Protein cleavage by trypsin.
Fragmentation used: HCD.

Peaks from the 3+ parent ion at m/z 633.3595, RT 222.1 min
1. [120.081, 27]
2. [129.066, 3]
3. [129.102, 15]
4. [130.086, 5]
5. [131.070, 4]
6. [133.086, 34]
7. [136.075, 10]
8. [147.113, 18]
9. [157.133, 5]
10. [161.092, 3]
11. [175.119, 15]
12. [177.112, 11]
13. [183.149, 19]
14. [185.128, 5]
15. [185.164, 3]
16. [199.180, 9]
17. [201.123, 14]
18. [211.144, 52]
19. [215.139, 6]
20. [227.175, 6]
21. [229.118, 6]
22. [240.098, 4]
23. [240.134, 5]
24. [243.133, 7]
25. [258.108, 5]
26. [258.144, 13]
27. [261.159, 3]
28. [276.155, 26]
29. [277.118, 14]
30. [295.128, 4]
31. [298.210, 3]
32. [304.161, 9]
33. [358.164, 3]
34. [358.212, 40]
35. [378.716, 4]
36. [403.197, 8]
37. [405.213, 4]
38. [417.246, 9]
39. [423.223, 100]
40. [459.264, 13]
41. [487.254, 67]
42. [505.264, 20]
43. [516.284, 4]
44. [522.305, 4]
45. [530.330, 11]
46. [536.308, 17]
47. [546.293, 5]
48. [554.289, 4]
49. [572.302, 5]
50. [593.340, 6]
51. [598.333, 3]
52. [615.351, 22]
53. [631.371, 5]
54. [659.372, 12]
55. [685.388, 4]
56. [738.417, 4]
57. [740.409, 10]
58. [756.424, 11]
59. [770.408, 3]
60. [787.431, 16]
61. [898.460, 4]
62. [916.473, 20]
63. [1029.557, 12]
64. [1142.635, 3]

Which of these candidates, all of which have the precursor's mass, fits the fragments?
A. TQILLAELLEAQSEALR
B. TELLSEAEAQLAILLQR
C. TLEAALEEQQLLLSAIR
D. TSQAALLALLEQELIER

Select D (TSQAALLALLEQELIER).

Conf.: almost certain
Assigned peaks:
ion	m/z
a2	161.09
y1	175.12
y2	304.16
y3	417.25
y4	530.33
b6-H2O	554.29
b6	572.30
y10-H2O(2+)	598.33
y5	659.37
b7	685.39
b8-H2O	738.42
b8	756.42
y6-NH3	770.41
y6	787.43
y7-H2O	898.46
y7	916.47
y8	1029.56
y9	1142.64